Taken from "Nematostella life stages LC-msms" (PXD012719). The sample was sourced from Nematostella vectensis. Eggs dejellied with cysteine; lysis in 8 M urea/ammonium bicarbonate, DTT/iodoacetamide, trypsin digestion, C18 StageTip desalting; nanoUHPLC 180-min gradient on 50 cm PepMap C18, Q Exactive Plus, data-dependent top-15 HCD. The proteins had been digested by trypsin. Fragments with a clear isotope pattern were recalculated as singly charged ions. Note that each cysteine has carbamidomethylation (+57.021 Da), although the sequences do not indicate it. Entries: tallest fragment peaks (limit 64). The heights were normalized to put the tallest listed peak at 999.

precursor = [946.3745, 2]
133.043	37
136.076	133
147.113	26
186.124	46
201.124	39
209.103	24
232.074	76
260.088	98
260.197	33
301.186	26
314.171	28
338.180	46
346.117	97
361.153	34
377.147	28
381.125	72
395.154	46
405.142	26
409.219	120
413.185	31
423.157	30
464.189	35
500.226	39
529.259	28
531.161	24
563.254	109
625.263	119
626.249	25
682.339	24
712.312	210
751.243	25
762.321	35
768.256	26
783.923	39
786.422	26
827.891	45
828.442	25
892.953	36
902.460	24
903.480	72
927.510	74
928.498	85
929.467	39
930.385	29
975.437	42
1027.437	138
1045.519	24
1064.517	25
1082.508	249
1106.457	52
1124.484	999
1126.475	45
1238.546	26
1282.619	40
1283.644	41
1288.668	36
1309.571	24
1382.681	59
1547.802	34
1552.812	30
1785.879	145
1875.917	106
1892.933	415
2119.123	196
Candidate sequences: {"SDGYCANPPSMPDHNVM": "almost certain, 99%"}
Modified residues: only the fixed ones
Calculated monoisotopic mass: 1890.7335 Da
Precursor mass error: +0.5 ppm
Matched intensity: 45%
Cleavages seen: 9 of 16
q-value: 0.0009
Protein match: SCP domain-containing protein (NEMVEDRAFT_v1g120998, A7SJW5)
Observed mass: 1890.734 Da
Order taken from the database: S1-G3, S10-M11, P12-D13, H14-M17
Peaks accounted for:
133.043	37 (imm. C(cam))
136.076	133 (imm. Y)
147.113	26 (?)
186.124	46 (?)
201.124	39 (?)
209.103	24 (?)
232.074	76 (?)
260.088	98 (b3)
260.197	33 (?)
301.186	26 (?)
314.171	28 (?)
338.180	46 (?)
346.117	97 (int(CAN))
361.153	34 (?)
377.147	28 (?)
381.125	72 (int(GYC))
395.154	46 (?)
405.142	26 (b4-H2O)
409.219	120 (?)
413.185	31 (int(PPSM))
423.157	30 (b4)
464.189	35 (int(PDHN))
500.226	39 (y4)
529.259	28 (?)
531.161	24 (?)
563.254	109 (?)
625.263	119 (int(PPSMPD))
626.249	25 (?)
682.339	24 (?)
712.312	210 (y6)
751.243	25 (b7-NH3)
762.321	35 (?)
768.256	26 (b7)
783.923	39 (?)
786.422	26 (?)
827.891	45 (?)
828.442	25 (?)
892.953	36 (?)
902.460	24 (?)
903.480	72 (?)
927.510	74 (?)
928.498	85 (?)
929.467	39 (?)
930.385	29 (y8)
975.437	42 (?)
1027.437	138 (y9)
1045.519	24 (?)
1064.517	25 (?)
1082.508	249 (?)
1106.457	52 (y10-H2O)
1124.484	999 (y10)
1126.475	45 (?)
1238.546	26 (y11)
1282.619	40 (?)
1283.644	41 (?)
1288.668	36 (?)
1309.571	24 (y12)
1382.681	59 (?)
1547.802	34 (?)
1552.812	30 (?)
1785.879	145 (?)
1875.917	106 (?)
1892.933	415 (?)
2119.123	196 (?)